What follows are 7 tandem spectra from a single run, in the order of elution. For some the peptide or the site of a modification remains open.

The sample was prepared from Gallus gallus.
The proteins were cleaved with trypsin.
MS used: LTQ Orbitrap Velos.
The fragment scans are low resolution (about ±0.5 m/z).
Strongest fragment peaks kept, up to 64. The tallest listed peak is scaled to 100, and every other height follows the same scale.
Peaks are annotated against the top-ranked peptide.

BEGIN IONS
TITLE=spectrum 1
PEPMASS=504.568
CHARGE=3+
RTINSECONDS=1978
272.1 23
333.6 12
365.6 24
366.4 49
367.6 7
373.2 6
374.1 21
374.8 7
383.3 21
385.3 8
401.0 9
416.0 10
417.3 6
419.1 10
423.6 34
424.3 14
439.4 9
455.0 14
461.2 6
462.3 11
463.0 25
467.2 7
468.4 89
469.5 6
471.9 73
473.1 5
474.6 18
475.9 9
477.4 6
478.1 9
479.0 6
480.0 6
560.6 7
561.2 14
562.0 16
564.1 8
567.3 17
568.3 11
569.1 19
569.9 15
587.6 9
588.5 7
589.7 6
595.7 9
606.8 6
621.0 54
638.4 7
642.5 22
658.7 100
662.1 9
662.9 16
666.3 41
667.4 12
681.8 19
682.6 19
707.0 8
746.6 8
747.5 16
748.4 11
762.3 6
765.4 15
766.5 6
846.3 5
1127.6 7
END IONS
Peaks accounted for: y2+ +PR at 272.1; y3+ +I at 385.3; y6+ +C[Carbamidomethyl]SD at 747.5; y7+ +V at 846.3; y7++ at 423.6; b6+ at 567.3; b7+ +V at 666.3; b7++ at 333.6; b8+ +V at 765.4; b8++ at 383.3; b11+ +C[Carbamidomethyl]SD at 1127.6; b12++ +I at 621.0; y6++ or b8-H2O++ at 374.1; b7+ iso1 at 667.4; b8+ iso1 at 766.5
Suggested sequence: HGEDAGVVC[Carbamidomethyl]SDIPR [secure]
Explained intensity: 27%; Precursor neutral mass: 1510.682 Da

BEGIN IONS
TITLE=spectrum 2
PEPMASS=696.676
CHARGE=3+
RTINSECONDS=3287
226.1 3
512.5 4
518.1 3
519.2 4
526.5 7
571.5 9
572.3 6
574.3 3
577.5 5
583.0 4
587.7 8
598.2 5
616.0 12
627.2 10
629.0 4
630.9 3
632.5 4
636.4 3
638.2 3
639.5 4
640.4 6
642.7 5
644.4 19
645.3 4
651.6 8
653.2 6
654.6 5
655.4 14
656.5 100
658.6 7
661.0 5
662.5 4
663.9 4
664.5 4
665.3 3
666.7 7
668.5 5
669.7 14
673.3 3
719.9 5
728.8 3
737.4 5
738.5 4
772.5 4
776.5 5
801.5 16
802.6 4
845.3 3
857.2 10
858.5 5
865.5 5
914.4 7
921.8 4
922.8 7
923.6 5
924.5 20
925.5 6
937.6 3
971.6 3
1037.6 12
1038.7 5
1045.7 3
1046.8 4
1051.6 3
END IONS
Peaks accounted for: y5+ at 651.6; y7+ +C[Carbamidomethyl]L at 924.5; y8+ +I at 1037.6; y9++ +H at 587.7; y10++ +L at 644.4; y14++ at 865.5; y15+++ +D at 616.0; b9+ at 1051.6; b10++ +I at 583.0; b13++ +C[Carbamidomethyl]LN at 776.5; b16++ +YQV at 971.6; y14-H2O+++ at 571.5; b6-NH3+ at 655.4; b7+ or y13++ at 801.5; y7+ iso1 at 925.5; y8+ iso1 at 1038.7
Suggested sequence: NEDQKGELHIC[Carbamidomethyl]LNYQVK [secure]
Explained intensity: 31%; Precursor neutral mass: 2087.006 Da

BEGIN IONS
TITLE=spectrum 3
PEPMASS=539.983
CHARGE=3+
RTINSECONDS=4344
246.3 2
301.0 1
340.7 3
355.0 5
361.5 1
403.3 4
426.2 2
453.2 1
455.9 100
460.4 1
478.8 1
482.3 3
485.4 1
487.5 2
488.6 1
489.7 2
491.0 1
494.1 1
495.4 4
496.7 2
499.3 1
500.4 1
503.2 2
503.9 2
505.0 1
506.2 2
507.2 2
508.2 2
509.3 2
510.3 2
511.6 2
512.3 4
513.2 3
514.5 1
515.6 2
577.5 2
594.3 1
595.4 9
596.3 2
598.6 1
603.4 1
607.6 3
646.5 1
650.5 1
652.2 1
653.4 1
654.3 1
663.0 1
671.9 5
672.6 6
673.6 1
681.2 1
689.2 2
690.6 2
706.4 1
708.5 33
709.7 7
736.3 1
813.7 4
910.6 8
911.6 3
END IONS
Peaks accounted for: y7+ at 813.7; y8+ +P at 910.6; y8++ at 455.9; y9++ +I at 512.3; b5+ at 482.3; b6+ +I at 595.4; b7+ +I at 708.5; b7++ at 355.0; b8++ +P at 403.3; b6+ iso1 at 596.3; y8+ iso1 at 911.6
Suggested sequence: SHGVTIIPPLQNTLK [secure]
Explained intensity: 66%; Precursor neutral mass: 1616.927 Da

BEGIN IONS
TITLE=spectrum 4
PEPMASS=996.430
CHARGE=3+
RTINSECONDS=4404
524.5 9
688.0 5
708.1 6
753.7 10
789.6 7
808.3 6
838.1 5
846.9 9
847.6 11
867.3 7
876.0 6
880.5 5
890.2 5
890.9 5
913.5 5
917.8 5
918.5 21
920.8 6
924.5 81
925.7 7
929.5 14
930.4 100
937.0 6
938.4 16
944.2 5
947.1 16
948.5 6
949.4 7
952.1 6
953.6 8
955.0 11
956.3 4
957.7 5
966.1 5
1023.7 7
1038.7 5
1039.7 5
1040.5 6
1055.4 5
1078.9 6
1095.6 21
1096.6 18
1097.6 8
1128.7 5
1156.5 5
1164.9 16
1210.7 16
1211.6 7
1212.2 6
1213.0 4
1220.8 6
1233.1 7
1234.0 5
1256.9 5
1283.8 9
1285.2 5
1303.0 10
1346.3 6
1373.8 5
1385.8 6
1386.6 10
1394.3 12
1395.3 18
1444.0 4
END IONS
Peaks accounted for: y4+ at 524.5; y6+ +ND at 753.7; y8+ +GN at 924.5; y9+ +N at 1038.7; y10+ +G at 1095.6; y11+ +D at 1210.7; y12+ +Y at 1373.8; y21++ at 1164.9; y25++ at 1394.3; b9+ at 953.6; b12+ +C[Carbamidomethyl]GL at 1283.8; b17++ at 947.1; y8+ iso1 at 925.7; y9+ iso1 at 1039.7; y11+ iso1 at 1211.6
Suggested sequence: LSPSFQGHVC[Carbamidomethyl]GLC[Carbamidomethyl]GNYDGNGNNDFTTR [secure]
Explained intensity: 34%; Precursor neutral mass: 2986.268 Da

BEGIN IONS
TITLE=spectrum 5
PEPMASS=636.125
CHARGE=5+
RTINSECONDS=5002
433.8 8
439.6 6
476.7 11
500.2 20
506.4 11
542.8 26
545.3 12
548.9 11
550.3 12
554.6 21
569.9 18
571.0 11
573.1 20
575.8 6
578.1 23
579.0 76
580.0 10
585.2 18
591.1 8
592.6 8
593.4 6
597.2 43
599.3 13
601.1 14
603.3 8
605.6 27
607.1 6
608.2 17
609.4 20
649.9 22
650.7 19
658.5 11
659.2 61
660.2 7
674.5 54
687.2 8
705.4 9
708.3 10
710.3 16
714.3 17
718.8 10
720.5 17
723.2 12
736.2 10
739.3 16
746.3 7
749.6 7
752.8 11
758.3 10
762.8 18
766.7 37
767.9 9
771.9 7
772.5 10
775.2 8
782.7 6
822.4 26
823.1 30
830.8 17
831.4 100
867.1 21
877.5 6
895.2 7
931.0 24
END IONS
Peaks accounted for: y5+ at 599.3; y12++ at 659.2; b14++ at 766.7; b15++ +E at 831.4
Suggested sequence: VVRFDKLPGFGDSIEAQC[Carbamidomethyl]GTSVDVHSSLR [favoured]
Precursor neutral mass: 3175.589 Da

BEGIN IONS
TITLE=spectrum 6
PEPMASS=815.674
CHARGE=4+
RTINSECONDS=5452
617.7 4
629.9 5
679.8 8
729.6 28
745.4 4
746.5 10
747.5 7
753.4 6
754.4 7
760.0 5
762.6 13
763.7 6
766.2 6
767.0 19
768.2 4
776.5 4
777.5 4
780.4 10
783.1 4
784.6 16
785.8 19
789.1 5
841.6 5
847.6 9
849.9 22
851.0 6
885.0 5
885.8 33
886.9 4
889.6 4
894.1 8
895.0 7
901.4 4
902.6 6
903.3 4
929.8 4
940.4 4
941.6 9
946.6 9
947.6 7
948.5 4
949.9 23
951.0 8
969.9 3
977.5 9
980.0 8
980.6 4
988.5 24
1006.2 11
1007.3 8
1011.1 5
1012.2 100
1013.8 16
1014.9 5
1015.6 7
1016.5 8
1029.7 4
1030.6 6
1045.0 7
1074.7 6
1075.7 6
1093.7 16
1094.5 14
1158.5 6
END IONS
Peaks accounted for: no assignments
Suggested sequence: no confident match
Precursor neutral mass: 3258.667 Da

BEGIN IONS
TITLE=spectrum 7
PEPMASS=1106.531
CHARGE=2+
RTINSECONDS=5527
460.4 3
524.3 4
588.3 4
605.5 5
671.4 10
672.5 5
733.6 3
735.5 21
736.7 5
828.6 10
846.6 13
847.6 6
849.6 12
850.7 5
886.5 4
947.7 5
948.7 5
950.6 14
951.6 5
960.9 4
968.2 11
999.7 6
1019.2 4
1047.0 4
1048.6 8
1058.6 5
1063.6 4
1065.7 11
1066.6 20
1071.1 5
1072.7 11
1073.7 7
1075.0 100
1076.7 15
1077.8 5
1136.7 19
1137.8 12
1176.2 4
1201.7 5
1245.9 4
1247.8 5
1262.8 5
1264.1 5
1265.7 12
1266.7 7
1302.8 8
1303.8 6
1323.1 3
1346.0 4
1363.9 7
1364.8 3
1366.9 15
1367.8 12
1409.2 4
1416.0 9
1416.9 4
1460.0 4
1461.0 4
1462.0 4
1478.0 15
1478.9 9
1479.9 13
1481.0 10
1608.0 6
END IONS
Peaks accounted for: y4+ at 524.3; y6+ +PN at 735.5; y7+ +N at 849.6; y8+ +T at 950.6; y9+ +W at 1136.7; y10+ +E at 1265.7; y11+ +T at 1366.9; y12+ +L at 1479.9; y13+ +K at 1608.0; y16++ +NFE at 999.7; b5+ at 605.5; b6+ +K at 733.6; b7+ +L at 846.6; b8+ +T at 947.7; b9+ +E at 1076.7; b10+ +W at 1262.8; b11+ +T at 1363.9; b12+ +N at 1478.0; y10-H2O+ at 1247.8; b7-H2O+ at 828.6; b9-H2O+ at 1058.6; b10-NH3+ at 1245.9; b11-H2O+ at 1346.0; b12-H2O+ at 1460.0; y6+ iso1 at 736.7; b7+ iso1 at 847.6; y7+ iso1 at 850.7; y8+ iso1 at 951.6; b9+ iso1 at 1077.8; y9+ iso1 at 1137.8; y10+ iso1 at 1266.7; b11+ iso1 at 1364.8; y11+ iso1 at 1367.8; b12+ iso1 at 1478.9; y12+ iso1 at 1481.0
Suggested sequence: TINFEKLTEWTNPNTM[Oxidation]EK [secure]
Explained intensity: 52%; Precursor neutral mass: 2211.047 Da